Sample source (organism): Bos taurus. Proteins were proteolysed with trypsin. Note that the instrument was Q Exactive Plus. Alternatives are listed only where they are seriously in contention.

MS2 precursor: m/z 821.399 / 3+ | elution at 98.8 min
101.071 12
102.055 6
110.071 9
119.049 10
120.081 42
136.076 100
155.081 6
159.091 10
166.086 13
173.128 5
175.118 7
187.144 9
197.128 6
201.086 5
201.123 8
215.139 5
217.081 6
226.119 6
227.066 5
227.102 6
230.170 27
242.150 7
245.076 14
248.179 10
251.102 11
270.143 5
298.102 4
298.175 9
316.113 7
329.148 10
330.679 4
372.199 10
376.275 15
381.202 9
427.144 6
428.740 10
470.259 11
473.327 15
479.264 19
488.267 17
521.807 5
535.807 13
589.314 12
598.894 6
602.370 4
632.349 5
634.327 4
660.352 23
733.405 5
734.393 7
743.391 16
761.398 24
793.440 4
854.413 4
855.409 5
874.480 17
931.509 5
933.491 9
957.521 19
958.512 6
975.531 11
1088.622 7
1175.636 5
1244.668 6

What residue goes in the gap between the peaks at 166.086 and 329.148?
Observed difference: 163.062. Matching residue: tyrosine (Y). Residue mass: 163.063.

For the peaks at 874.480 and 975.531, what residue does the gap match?
A residue mass of 101.048, that of threonine (T), matches the observed gap of 101.051.

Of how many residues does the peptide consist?
Length: 21 residues.

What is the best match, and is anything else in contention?
[TMT6plex]-SGNTATLTISSLQAEDEADYF
Estimated confidence: 99%
Lower-ranked matches: none close

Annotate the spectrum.
166.086: y1; 329.148: y2; 488.267: b3; 589.314: b4; 660.352: b5; 761.398: b6; 874.480: b7; 975.531: b8; 1088.622: b9; 1175.636: b10; 470.259: b3-H2O; 743.391: b6-H2O; 957.521: b8-H2O; 958.512: b8-NH3; 1244.668: b11-H2O; 733.405: a6; 173.128: internal IS-CO; 187.144: internal TL-CO; 197.128: internal TL-H2O; 201.086: internal AE; 201.123: internal IS; 215.139: internal TL; 217.081: internal ED-CO; 227.066: internal ED-H2O; 242.150: internal LQ; 245.076: internal ED; 298.102: internal AED-H2O; 316.113: internal AED; 101.071: immonium Q; 102.055: immonium E; 120.081: immonium F; 136.076: immonium Y; 230.170: cleaved tag

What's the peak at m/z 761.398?
That peak, m/z 761.398, is b6: the first 6 residues (SGNTAT), charge 1+.

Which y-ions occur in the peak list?
y1 and y2.

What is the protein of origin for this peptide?
Ig-like domain-containing protein (A0A3Q1MIN7), residues 90 to 110; number of other genes with the same peptide: 43.

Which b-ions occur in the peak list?
b3, b4, b5, b6, b7, b8, b9 and b10.